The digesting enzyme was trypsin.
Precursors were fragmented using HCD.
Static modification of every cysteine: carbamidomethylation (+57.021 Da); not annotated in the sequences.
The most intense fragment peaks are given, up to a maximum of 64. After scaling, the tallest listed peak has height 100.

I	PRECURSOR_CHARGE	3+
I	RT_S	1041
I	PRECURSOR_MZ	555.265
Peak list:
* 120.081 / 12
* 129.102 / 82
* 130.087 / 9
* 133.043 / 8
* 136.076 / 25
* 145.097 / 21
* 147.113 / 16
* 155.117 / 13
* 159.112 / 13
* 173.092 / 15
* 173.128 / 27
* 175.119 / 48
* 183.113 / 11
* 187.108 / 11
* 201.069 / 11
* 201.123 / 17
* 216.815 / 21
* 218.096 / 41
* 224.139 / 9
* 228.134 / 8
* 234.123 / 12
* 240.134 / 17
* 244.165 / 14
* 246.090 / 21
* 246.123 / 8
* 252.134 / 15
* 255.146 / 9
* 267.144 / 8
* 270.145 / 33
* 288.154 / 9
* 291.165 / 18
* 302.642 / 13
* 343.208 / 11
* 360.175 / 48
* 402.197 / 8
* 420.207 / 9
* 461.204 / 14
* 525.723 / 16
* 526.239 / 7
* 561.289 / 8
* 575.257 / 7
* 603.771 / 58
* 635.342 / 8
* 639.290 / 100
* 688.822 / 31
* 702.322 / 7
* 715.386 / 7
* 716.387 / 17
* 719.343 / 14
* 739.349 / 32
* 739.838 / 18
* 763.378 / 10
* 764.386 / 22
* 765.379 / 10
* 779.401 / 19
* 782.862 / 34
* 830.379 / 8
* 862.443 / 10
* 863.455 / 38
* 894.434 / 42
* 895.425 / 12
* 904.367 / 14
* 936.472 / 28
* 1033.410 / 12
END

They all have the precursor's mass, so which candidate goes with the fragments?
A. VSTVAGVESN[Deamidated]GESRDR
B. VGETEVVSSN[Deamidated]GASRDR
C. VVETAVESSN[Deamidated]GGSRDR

Option A, VSTVAGVESN[Deamidated]GESRDR. How many b and y ions does each candidate match? 14 for A, 3 for B and 3 for C.

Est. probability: 0.99
What each peak is: y1 (175.119), y4^2+ (267.144), y6 (719.343), y6^2+ (360.175), y8^2+ (461.204), y9^2+ (525.723), y10^2+ (575.257), y11^2+ (603.771), y12^2+ (639.290), y13^2+ (688.822), y14^2+ (739.349), y15^2+ (782.862), b2 (187.108), b3 (288.154), y6-NH3 (702.322), y8-NH3 (904.367), y9-NH3 (1033.410), b3-H2O (270.145), a2 (159.112), int VAG (228.134)